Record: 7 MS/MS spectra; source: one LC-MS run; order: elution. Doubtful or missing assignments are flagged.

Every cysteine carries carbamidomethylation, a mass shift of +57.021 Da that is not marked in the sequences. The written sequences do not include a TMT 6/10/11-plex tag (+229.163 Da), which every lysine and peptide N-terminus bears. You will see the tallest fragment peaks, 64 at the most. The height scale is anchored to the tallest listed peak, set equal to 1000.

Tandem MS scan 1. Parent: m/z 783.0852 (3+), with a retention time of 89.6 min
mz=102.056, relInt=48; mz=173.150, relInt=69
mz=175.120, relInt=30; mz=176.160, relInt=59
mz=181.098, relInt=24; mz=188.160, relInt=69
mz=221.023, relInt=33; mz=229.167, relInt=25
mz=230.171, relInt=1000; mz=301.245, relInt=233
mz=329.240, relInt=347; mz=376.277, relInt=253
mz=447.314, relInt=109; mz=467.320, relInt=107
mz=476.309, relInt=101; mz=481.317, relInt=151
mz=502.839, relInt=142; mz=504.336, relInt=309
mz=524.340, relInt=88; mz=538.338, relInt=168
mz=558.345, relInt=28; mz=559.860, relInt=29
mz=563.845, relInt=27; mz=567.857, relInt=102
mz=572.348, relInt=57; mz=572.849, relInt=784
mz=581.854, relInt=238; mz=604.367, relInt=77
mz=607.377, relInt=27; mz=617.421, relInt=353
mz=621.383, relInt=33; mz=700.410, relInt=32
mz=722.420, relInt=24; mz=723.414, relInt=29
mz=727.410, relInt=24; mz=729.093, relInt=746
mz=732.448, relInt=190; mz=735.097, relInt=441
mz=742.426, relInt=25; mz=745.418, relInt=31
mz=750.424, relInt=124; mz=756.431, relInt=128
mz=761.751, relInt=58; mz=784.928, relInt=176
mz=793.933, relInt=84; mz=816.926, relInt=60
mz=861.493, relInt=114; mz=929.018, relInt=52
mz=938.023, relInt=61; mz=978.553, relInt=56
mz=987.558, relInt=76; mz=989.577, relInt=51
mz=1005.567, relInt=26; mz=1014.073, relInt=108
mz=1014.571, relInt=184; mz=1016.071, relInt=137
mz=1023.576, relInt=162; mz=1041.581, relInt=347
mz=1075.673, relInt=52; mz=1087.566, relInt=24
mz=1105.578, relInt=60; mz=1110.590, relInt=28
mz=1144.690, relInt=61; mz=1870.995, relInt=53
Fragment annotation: y1 +K at 376.277; y2 +A at 447.314; y3 +G at 504.336; y4 +L at 617.421; y5 +D at 732.448; y6 +E at 861.493; y8 +PM(+15.99) at 1105.578; b1 +V at 329.240; b2 +F at 476.309; b3 +Q at 604.367; b4++ +K at 481.317; b5 +N at 1075.673; b5++ at 538.338; y8-CH4SO at 1041.581; y8-H2O at 1087.566; b6-H3PO4 at 1144.690; b6-H3PO4++ at 572.849; b7-H3PO4++ at 621.383; b10-H3PO4++ at 816.926; a1 at 301.245; p-H3PO4+++ at 750.424; p-CH4SO+++ at 761.751; E immonium at 102.056; cleaved tag at 230.171
Candidate peptides: {"VFQKNS(+79.97)PM(+15.99)EDLGAK": "very strong"}
Modified residues: phosphorylation on S6 and oxidation on M8; Molecular formula: C92[13C]12H171N21[15N]3O32PS; Explained intensity: 57%; Taxon: Mus musculus; Precursor neutral mass: 2346.234 Da; Order taken from the database: P7-M8

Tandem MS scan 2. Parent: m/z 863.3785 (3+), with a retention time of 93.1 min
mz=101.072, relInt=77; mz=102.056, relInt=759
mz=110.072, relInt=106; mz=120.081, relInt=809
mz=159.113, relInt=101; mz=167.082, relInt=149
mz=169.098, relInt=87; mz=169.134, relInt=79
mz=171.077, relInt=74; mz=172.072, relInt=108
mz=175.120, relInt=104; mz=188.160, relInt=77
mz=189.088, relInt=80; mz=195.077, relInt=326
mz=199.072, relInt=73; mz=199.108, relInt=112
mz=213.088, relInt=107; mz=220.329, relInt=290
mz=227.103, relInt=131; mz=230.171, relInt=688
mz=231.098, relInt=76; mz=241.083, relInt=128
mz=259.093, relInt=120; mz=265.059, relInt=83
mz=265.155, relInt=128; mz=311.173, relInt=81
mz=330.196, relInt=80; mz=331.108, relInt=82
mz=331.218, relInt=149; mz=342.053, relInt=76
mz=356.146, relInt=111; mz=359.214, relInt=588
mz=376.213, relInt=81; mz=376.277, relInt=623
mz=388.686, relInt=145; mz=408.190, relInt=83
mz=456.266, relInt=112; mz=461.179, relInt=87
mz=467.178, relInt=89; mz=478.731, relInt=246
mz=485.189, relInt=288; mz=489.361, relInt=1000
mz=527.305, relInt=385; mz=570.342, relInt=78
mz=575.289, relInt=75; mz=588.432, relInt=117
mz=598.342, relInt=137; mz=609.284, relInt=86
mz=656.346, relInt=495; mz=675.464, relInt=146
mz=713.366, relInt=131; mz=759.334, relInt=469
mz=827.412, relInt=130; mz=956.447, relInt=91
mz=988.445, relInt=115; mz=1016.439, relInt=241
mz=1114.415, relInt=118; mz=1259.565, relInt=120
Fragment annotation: y2 +FV at 265.155; b1 +E at 359.214; b2 +P at 456.266; b3 +A at 527.305; b4 +E at 656.346; b5 +G at 713.366; b6 +N at 827.412; b7 +E at 956.447; b10 +SSE at 1259.565; a1 at 331.218; int. PVN at 311.173; int. PS(+79.97)PV at 461.179; E immonium at 102.056; F immonium at 120.081; cleaved tag at 230.171
Candidate peptides: {"EPAEGNESSEAPS(+79.97)PVNAM(+15.99)NSFV": "weak", "EPAEGNES(+79.97)SEAPSPVNAM(+15.99)NSFV": "very weak", "EPAEGNESS(+79.97)EAPSPVNAM(+15.99)NSFV": "very weak", "EPAEGNESSEAPSPVNAM(+15.99)NS(+79.97)FV": "very weak"}
Taxon: Mus musculus; Precursor neutral mass: 2587.114 Da

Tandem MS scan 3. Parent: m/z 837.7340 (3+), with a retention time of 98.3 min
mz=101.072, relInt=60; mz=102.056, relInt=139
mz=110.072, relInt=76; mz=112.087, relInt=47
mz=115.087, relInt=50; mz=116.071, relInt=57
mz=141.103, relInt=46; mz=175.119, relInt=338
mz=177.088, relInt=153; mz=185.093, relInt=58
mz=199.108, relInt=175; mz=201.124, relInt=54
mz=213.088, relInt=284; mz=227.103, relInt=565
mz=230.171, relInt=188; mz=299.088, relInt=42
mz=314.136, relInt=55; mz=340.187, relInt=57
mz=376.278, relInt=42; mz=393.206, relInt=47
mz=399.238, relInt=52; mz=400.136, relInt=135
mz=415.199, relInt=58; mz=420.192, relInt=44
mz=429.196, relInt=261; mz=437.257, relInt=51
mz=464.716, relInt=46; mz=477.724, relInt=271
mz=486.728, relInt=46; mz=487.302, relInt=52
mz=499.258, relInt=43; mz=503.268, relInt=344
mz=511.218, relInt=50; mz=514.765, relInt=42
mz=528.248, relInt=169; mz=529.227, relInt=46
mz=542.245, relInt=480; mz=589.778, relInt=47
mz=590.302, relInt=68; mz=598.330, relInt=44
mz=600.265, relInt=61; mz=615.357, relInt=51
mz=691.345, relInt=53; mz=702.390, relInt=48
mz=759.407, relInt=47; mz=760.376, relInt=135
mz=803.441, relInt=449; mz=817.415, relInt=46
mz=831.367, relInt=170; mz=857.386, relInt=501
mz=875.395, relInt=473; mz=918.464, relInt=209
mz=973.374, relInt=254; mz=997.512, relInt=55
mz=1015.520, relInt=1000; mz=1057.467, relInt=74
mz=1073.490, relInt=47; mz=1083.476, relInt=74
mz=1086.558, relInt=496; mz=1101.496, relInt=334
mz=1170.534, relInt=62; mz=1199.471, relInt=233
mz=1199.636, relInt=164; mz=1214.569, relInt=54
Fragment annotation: y1 +R at 175.119; y4 +ALQ at 487.302; y5 +Q at 615.357; y6 +S at 702.390; y7 +T at 803.441; y8 +D at 918.464; y9 +P at 1015.520; y10 +A at 1086.558; y11 +I at 1199.636; b3 +GTD at 503.268; b4 +S at 590.302; b5 +T at 691.345; b7 +S(+79.97)D at 973.374; b9 +PE at 1199.471; y3-NH3 at 399.238; y5-NH3 at 598.330; y9-H2O at 997.512; y9-H2O++ at 499.258; b6-H3PO4 at 760.376; b7-H3PO4 at 875.395; b9-H3PO4 at 1101.496; b10-H3PO4 at 1214.569; int. DP-CO at 185.093; int. PE-CO at 199.108; int. DP at 213.088; int. PE at 227.103; int. PDT at 314.136; int. PEL at 340.187; int. PDTSQ at 529.227; int. PDTSQA at 600.265; Q immonium at 101.072; E immonium at 102.056; R-NH3 immonium at 112.087; cleaved tag at 230.171
Candidate peptides: {"GTDSTS(+79.97)DPELIAPDTSQALQR": "strong", "GTDST(+79.97)SDPELIAPDTSQALQR": "very weak"}
Modified residues: phosphorylation on S6; Molecular formula: C98[13C]4H169N27[15N]O43P; Explained intensity: 67%; Taxon: Mus musculus; Precursor neutral mass: 2510.180 Da; Order taken from the database: G1-D3, S6-D7, P8-E9, A18-Q20

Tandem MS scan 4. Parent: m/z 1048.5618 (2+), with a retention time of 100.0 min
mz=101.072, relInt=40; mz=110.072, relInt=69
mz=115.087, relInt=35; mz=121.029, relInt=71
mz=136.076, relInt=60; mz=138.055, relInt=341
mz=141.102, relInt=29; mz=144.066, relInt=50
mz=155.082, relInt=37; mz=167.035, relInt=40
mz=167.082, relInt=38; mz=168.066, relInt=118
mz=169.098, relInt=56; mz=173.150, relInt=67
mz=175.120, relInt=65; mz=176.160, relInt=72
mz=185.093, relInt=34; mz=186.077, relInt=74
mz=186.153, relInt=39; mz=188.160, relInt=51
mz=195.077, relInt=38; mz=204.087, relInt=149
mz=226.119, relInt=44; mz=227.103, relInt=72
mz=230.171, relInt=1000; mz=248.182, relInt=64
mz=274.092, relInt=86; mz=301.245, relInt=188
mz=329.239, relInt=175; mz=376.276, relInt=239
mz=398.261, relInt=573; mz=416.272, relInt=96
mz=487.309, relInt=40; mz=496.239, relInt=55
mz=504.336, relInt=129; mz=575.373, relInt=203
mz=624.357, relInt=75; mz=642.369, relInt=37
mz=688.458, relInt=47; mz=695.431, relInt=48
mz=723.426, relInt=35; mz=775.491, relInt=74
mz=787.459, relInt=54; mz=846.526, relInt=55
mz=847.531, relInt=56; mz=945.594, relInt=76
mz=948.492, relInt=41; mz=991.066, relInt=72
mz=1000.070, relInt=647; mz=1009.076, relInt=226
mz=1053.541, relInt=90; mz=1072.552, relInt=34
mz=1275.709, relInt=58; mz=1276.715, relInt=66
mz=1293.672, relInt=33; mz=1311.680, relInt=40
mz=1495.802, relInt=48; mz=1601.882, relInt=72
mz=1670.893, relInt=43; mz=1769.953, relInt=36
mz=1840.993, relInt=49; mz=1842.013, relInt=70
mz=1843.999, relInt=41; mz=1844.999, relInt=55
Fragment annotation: y1 +K at 376.276; y2 +Q at 504.336; y3 +A at 575.373; y4 +I at 688.458; y5 +S at 775.491; y6 +A at 846.526; y7 +V at 945.594; y11 at 1275.709; b1 +V at 329.239; b2 +S(+79.97) at 496.239; y2-NH3 at 487.309; b2-H3PO4 at 398.261; b4-H3PO4 at 624.357; b5-H3PO4 at 723.426; b9-H3PO4 at 1053.541; a1 at 301.245; Q immonium at 101.072; cleaved tag at 230.171; y6 isotope at 847.531; y11 isotope at 1276.715
Candidate peptides: {"VS(+79.97)PEVGSADVASIAQK": "very strong"}
Modified residues: phosphorylation on S2; Molecular formula: C82[13C]8H153N20[15N]2O32P; Explained intensity: 48%; Taxon: Mus musculus; Precursor neutral mass: 2095.109 Da; Order taken from the database: P3-V5, G6-D9

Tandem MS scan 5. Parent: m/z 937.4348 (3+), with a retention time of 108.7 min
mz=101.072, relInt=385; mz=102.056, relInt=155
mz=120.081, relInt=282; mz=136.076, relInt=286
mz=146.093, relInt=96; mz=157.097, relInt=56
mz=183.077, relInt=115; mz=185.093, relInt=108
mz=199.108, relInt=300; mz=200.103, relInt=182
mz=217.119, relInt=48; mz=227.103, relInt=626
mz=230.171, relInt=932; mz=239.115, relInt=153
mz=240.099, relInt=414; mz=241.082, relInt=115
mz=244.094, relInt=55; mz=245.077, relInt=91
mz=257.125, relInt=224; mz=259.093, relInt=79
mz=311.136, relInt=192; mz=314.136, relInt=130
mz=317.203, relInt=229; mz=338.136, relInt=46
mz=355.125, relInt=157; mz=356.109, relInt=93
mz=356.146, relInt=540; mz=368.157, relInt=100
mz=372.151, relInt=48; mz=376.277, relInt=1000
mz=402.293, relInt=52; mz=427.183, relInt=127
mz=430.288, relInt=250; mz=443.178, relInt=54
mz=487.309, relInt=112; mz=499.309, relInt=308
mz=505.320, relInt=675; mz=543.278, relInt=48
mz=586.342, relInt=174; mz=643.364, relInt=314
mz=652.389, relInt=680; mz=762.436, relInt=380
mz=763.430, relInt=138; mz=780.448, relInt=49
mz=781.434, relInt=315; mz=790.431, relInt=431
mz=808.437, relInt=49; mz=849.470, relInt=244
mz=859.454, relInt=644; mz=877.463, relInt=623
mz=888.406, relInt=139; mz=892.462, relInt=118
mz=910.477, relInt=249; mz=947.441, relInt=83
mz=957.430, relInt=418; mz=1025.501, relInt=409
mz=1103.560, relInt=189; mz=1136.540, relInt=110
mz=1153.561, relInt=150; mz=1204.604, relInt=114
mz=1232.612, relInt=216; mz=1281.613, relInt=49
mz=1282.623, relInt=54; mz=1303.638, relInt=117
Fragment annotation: y1 +K at 376.277; y2 +E at 505.320; y3 +F at 652.389; y4 +E at 781.434; y5 +E at 910.477; y6 +D at 1025.501; y7 +Q at 1153.561; y8 +Q at 1281.613; b1 +S at 317.203; b2 +L at 430.288; b6 at 888.406; y2-H2O at 487.309; y5-H2O at 892.462; y7-NH3 at 1136.540; b3-H3PO4 at 499.309; b4-H3PO4 at 586.342; b5-H3PO4 at 643.364; b6-H3PO4 at 790.431; b7-H3PO4 at 877.463; b7-H2O at 957.430; b9-H3PO4 at 1103.560; b10-H3PO4 at 1232.612; b11-H3PO4 at 1303.638; a2 at 402.293; int. SP-CO at 157.097; int. SP at 185.093; int. PE-CO at 199.108; int. AQ at 200.103; int. PE at 227.103; int. EE-H2O at 241.082; int. QD at 244.094; int. DE at 245.077; int. QQ at 257.125; int. EE at 259.093; int. SPE at 314.136; int. PEE-H2O at 338.136; int. PEE at 356.146; int. QQD at 372.151; int. PEEA at 427.183; int. SPEE at 443.178; Q immonium at 101.072; E immonium at 102.056; F immonium at 120.081; cleaved tag at 230.171; y8 isotope at 1282.623
Candidate peptides: {"SLS(+79.97)SGFSPEEAQQQDEEFEK": "moderate", "SLSS(+79.97)GFSPEEAQQQDEEFEK": "very weak"}
Taxon: Mus musculus; Precursor neutral mass: 2809.283 Da

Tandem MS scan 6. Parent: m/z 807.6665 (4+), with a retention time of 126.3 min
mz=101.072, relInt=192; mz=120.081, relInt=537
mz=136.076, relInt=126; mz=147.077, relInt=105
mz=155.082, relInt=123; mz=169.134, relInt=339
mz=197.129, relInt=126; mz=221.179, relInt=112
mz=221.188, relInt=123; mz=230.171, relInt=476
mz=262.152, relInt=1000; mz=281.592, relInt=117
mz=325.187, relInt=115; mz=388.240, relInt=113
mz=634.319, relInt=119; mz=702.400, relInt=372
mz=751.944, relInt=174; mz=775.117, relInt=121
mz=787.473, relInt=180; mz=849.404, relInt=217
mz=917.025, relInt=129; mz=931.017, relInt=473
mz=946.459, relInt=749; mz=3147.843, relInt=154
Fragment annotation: y2 +SR at 262.152; y6 at 634.319; y9 +GGT at 849.404; y10 +P at 946.459; b2 +AS at 388.240; b5 +SLN at 702.400; b10-H3PO4++ at 751.944; int. PG at 155.082; int. PV-CO at 169.134; int. PV at 197.129; int. PVQ at 325.187; Q immonium at 101.072; F immonium at 120.081; cleaved tag at 230.171
Candidate peptides: {"ASSLNFLNKS(+79.97)VEEPVQPGGTGLSDSR": "strong"}
Modified residues: phosphorylation on S10; Molecular formula: C130[13C]8H226N35[15N]2O49P; Explained intensity: 74%; Taxon: Mus musculus; Precursor neutral mass: 3226.637 Da; Order taken from the database: A1-S2, S3-N5, F6-Q16, G18-T20, G21-D24, S25-R26

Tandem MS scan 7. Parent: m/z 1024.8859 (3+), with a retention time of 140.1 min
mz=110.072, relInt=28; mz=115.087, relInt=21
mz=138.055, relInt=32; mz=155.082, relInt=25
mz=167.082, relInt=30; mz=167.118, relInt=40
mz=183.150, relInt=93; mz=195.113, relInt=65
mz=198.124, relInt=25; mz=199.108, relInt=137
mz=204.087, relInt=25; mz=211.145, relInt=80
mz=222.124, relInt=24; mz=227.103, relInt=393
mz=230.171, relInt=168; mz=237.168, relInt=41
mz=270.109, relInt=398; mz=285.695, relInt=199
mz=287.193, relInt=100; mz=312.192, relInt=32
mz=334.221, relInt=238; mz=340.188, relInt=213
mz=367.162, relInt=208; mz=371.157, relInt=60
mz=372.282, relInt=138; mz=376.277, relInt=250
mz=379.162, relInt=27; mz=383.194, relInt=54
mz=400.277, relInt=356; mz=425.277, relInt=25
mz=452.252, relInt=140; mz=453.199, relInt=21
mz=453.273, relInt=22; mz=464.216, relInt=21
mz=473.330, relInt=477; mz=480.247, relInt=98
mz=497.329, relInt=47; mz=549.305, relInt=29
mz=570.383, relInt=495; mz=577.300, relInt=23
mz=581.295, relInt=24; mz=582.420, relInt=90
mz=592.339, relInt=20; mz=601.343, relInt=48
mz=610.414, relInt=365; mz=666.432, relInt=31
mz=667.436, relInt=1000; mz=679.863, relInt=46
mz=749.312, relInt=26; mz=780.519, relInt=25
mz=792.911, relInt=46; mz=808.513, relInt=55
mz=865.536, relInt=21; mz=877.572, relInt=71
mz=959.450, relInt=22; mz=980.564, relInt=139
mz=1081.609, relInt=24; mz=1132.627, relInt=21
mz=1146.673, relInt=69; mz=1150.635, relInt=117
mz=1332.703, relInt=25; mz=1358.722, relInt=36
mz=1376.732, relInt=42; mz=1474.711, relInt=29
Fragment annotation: y1 +K at 376.277; y2 +P at 473.330; y2++ at 237.168; y3 +P at 570.383; y3++ at 285.695; y4 +P at 667.436; y4++ at 334.221; y5 +L at 780.519; y6 +P at 877.572; y9 +PGD at 1146.673; b1 +G at 287.193; b2 +I at 400.277; b3 +P at 497.329; b4 +L at 610.414; b6 +PT at 808.513; b7 +G at 865.536; b8 +D at 980.564; b9 +T at 1081.609; b12 +S(+79.97)PE at 1474.711; b10-H3PO4 at 1150.635; b12-H3PO4 at 1376.732; a2 at 372.282; a4 at 582.420; int. PG at 155.082; int. PP-CO at 167.118; int. IP-CO at 183.150; int. PP at 195.113; int. PT at 199.108; int. IP at 211.145; int. PE at 227.103; int. PGD at 270.109; int. LPT at 312.192; int. PEL at 340.188; int. PGDP at 367.162; int. PTGD at 371.157; int. LPGD at 383.194; int. PEPE at 453.199; int. PELL at 453.273; int. PGDPL at 480.247; int. PGDPLP at 577.300; int. PLPTGD at 581.295; cleaved tag at 230.171
Candidate peptides: {"GIPLPTGDTS(+79.97)PEPELLPGDPLPPPK": "strong"}
Modified residues: phosphorylation on S10; Molecular formula: C132[13C]8H225N28[15N]2O44P; Explained intensity: 90%; Taxon: Mus musculus; Precursor neutral mass: 3071.636 Da; Order taken from the database: P5-T6, S10-E12, P13-L16, P17-D19

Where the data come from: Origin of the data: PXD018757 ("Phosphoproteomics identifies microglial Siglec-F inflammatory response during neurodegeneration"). The sample material stems from Mus musculus. Phosphoproteomics of mouse models of neurodegeneration (CK-p25, 5XFAD, Tau P301S) in hippocampus and cortex, compared with wild-type or control mice. TMT-multiplexed peptides were enriched for phosphotyrosine, MAPK/CDK substrate motifs or global phosphopeptides. Experimental condition: method: TMT labelled, phosphopeptide enrichment, LC-MS/MS. Peptides were produced with trypsin as the protease. Precursor fragmentation: HCD.